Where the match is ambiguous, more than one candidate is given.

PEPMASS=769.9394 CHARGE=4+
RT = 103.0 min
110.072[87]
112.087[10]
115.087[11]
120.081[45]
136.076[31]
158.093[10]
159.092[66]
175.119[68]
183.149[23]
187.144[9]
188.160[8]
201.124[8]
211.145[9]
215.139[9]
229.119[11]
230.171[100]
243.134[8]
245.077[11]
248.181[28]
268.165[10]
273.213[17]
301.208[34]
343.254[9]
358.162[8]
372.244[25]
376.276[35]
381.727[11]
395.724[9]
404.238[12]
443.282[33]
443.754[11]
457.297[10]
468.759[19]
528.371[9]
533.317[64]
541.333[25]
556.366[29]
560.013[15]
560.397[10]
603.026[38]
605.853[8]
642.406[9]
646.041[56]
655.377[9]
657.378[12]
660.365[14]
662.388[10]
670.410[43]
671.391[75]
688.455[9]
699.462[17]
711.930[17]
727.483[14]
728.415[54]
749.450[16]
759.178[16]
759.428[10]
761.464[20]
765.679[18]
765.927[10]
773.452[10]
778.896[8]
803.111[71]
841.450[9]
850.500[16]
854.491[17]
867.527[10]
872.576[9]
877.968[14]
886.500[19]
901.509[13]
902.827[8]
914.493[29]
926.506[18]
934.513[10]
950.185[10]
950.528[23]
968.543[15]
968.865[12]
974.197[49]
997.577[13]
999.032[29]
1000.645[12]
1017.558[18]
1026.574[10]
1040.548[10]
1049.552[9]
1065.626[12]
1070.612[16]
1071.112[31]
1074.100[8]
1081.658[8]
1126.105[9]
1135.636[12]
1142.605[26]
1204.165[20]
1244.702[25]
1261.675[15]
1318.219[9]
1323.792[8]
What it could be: {"[TMT6plex]-AAALNGWIDEERVVLETLTSFK[TMT6plex]R": "99%"}
Error: +5.3 ppm
Bond coverage: 15 of 22
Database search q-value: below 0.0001
From protein: Delta-aminolevulinic acid dehydratase (hemB, P43087)
Organism: Synechococcus elongatus
Precursor neutral mass: 3075.728 Da
Fragment annotation: y1 175.119, y5 867.527, y7 1081.658, y7^2 541.333, y8^2 605.853, y8^3 404.238, y9 1323.792, y10^2 711.930, y11^2 761.464, y12^3 560.013, y13^3 603.026, y14^3 646.041, y18^2 1204.165, y18^3 803.111, b1 301.208, b2 372.244, b3 443.282, b4 556.366, b5 670.410, y1-NH3 158.093, y4-NH3 749.450, y5-NH3 850.500, y15-NH3^2 1017.558, y16-NH3^2 1074.100, b17-NH3^2 1040.548, a1 273.213, a4 528.371, precursor-NH3^4 765.679, internal-IDE 358.162, imm. R-NH3 112.087, imm. F 120.081, imm. W 159.092, cleaved tag 230.171, precursor-NH3^4 isotope 765.927

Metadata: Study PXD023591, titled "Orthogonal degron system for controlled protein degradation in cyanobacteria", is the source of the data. Sample organism: Synechococcus elongatus PCC 7942 = FACHB-805. Enzymatic digestion was performed using trypsin.